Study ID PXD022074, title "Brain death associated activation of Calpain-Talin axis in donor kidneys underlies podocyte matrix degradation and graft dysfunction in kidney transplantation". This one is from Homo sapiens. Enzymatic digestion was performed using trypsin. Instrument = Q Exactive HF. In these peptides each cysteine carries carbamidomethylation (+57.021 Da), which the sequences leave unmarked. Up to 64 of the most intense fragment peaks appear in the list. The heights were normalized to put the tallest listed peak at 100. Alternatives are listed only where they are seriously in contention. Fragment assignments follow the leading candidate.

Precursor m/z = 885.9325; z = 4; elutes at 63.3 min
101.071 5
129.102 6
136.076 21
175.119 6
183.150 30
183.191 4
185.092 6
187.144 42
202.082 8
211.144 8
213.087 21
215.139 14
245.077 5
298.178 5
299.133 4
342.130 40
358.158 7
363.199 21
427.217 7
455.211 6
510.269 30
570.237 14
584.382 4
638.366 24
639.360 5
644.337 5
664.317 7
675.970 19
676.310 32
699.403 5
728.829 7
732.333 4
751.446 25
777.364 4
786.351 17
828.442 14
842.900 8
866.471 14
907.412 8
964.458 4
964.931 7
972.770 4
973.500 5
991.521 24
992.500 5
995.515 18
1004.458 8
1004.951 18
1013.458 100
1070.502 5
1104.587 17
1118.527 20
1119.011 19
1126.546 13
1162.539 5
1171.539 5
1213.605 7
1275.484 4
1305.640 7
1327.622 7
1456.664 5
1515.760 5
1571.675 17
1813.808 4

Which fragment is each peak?
101.071,Q immonium
136.076,Y immonium
175.119,y1+
183.150,internal PL-CO
185.092,internal SP
187.144,a2+
202.082,internal NS
211.144,internal PL
213.087,internal PD
215.139,b2+
245.077,internal DE
298.178,internal SPL
299.133,internal NSP
342.130,internal PDE
358.158,internal LDE
363.199,y3+
455.211,internal LPDE
510.269,y4+
570.237,internal PDEID
584.382,b5+
638.366,y5+
644.337,b11-H2O++
664.317,y11++
675.970,y17+++
676.310,y17+++ isotope
699.403,b6+
728.829,y12++
751.446,y6+
786.351,y13++
828.442,b7+
842.900,y14++
866.471,y7+
907.412,y15++
964.931,y16++
973.500,b8-H2O+
991.521,b8+
995.515,y8+
1004.458,y17-H2O++
1004.951,y17-NH3++
1013.458,y17++
1104.587,b9+
1118.527,y19++
1126.546,y9+
1213.605,y10+
1327.622,y11+
1456.664,y12+
1571.675,y13+
1813.808,y15+

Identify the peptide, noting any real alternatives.
TLQKLDEYLNSPLPDEIDENSMEDIKFSTR - 99%

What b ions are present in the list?
b2, b5, b6, b7, b8 and b9.